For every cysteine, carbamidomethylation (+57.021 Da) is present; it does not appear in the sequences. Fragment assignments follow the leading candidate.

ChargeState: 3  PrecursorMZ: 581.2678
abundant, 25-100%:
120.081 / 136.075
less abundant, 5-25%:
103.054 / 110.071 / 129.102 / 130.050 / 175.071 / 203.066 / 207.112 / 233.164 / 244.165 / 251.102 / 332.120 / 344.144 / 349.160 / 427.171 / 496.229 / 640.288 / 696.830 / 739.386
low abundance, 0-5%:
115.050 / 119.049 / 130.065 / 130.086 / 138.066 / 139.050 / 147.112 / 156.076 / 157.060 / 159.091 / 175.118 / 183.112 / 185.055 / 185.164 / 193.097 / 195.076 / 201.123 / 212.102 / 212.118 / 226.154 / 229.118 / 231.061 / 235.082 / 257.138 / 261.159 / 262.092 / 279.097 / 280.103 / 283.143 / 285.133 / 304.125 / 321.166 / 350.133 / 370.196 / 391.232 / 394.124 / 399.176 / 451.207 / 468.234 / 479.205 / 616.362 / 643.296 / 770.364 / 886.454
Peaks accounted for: 147.112 = y1, 244.165 = y2, 391.232 = y3, 739.386 = y6, 370.196 = y6^2+, 886.454 = y7, 640.288 = y10^2+, 696.830 = y11^2+, 770.364 = y12^2+, 203.066 = b2, 350.133 = b3, 129.102 = y1-H2O, 130.086 = y1-NH3, 226.154 = y2-H2O, 185.055 = b2-H2O, 332.120 = b3-H2O, 175.071 = a2, 201.123 = internal LD-CO, 212.102 = internal PN, 229.118 = internal LD, 231.061 = internal DD, 233.164 = internal FL-CO, 251.102 = internal DY-CO, 257.138 = internal HF-CO, 261.159 = internal FL, 279.097 = internal DY, 285.133 = internal HF, 344.144 = internal LDD, 349.160 = internal PNH, 394.124 = internal DDY, 399.176 = internal NHF, 496.229 = internal FPNH, 110.071 = imm H, 120.081 = imm F, 136.075 = imm Y
Best match: DSFLDDYFPNHFPK (confident)
Formula: C83H108N18O24; Precursor error: +1.8 ppm; Intensity explained: 78%; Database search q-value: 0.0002; Organism: Brugia malayi; Order not fixed by the main ion series: D1-S2, D5-Y7, P9-H11

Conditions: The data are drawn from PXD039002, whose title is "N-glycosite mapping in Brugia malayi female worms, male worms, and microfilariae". The sample material stems from Brugia malayi. Sample details: material: microfilariae; time: microfilariae; treatment: PNGase F deglycosylation in 18O water; extract: total tryptic peptides (no enrichment). The enzyme used for digestion was trypsin. Spectra from Q Exactive, fragmentation method HCD.